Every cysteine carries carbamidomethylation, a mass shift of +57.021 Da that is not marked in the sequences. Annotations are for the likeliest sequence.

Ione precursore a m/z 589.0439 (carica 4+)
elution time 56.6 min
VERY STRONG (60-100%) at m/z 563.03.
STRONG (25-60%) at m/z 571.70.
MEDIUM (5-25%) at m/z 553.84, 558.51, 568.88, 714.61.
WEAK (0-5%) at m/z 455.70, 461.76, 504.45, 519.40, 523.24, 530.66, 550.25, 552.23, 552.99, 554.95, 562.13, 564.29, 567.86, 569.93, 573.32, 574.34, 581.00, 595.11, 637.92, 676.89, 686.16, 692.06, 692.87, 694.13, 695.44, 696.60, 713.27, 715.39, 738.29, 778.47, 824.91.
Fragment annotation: none
Sequences that fit: no confident match
Neutral mass: 2352.146 Da

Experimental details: The peptides result from digestion with trypsin. Dissociation method: CID. Fragments were measured at unit resolution, so match them within 0.5 m/z.